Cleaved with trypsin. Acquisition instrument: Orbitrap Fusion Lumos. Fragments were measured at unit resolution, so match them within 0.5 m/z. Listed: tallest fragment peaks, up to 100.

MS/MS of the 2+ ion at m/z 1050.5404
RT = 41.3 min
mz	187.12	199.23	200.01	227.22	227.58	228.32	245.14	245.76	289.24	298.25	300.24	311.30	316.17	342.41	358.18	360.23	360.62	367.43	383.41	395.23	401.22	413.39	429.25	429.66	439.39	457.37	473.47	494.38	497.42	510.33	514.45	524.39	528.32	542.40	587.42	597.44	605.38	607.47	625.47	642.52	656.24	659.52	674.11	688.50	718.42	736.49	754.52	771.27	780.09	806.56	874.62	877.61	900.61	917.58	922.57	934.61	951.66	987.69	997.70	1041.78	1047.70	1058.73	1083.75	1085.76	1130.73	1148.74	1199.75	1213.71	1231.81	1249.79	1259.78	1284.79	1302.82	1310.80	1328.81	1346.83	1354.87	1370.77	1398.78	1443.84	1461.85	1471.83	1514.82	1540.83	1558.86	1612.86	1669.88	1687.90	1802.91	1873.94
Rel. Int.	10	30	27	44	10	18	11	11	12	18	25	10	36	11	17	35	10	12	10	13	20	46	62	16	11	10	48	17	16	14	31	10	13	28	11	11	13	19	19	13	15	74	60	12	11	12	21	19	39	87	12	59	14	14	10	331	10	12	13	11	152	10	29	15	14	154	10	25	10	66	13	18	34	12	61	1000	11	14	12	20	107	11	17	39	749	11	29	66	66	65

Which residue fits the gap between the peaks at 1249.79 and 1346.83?
A residue mass of 97.05, that of proline (P), matches the observed gap of 97.04.

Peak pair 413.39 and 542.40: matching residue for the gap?
For a gap of 129.01, the match is glutamate (E), with residue mass 129.04.

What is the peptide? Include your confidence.
ILADEPDPTTLGAFWLANR
Confidence: 0.99

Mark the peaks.
199.23 a2
227.22 b2
360.23 y3
413.39 b4
473.47 y4
514.45 a5
542.40 b5
659.52 y5
674.11 y12 2+
754.52 b7
780.09 y14 2+
806.56 y6
877.61 y7
934.61 y8
1047.70 y9
1148.74 y10
1249.79 y11
1328.81 y12-H2O
1346.83 y12
1461.85 y13
1540.83 y14-H2O
1558.86 y14
1669.88 y15-H2O
1687.90 y15
1802.91 y16
1873.94 y17

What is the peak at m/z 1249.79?
The ion at m/z 1249.79 is y11, corresponding to the last 11 residues (TTLGAFWLANR), charge 1+.